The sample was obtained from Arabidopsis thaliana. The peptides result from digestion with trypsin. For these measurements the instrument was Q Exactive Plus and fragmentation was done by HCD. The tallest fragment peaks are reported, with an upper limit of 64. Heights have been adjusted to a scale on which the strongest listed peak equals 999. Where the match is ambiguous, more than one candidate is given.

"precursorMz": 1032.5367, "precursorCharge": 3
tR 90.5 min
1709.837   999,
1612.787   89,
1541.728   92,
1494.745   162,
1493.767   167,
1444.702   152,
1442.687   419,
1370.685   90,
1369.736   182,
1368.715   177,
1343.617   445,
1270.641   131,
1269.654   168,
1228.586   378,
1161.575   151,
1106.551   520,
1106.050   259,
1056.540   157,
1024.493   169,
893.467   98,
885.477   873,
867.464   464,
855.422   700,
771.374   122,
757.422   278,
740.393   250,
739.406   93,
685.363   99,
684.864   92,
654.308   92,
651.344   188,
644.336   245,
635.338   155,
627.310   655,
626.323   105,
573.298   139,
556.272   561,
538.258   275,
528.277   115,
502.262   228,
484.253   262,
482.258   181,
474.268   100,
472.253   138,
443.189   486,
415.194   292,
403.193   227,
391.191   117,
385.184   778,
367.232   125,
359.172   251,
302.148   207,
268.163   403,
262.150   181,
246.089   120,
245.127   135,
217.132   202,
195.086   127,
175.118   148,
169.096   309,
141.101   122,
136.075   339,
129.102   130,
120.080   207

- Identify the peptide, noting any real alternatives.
  QPAYLALQPFGTVPAVVDGDYK[GG]IFESR
Chance of being right: 99%

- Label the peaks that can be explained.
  [(175.118, "y1 +R"), (262.150, "y2 +S"), (391.191, "y3 +E"), (538.258, "y4 +F"), (651.344, "y5 +I"), (1056.540, "y7 +YK[GG]"), (1228.586, "y9 +GD"), (1343.617, "y10 +D"), (1442.687, "y11 +V"), (771.374, "y12^2 +V"), (1612.787, "y13 +A"), (1709.837, "y14 +P"), (855.422, "y14^2"), (1106.050, "y19^2"), (573.298, "b5"), (644.336, "b6 +A"), (757.422, "b7 +L"), (885.477, "b8 +Q"), (1161.575, "y20-17^2"), (443.189, "b4-17"), (556.272, "b5-17"), (626.323, "b6-18"), (627.310, "b6-17"), (739.406, "b7-18"), (740.393, "b7-17"), (867.464, "b8-18"), (1269.654, "b12-18"), (1270.641, "b12-17"), (1368.715, "b13-18"), (141.101, "int(PA-28)"), (169.096, "int(PA)"), (217.132, "int(PF-28)"), (245.127, "int(PF)"), (268.163, "int(VPA)"), (302.148, "int(PFG)"), (367.232, "int(VPAV)"), (403.193, "int(PFGT)"), (482.258, "int(PAVVD)"), (502.262, "int(PFGTV)"), (120.080, "Imm-F"), (136.075, "Imm-Y"), (1106.551, "y19^2 M+1")]

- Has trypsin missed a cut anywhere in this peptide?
  No, none.

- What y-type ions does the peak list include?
  y1, y2, y3, y4, y5, y7, y9, y10, y11, y12, y13, y14 and y19.

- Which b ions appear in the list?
  b5, b6, b7 and b8.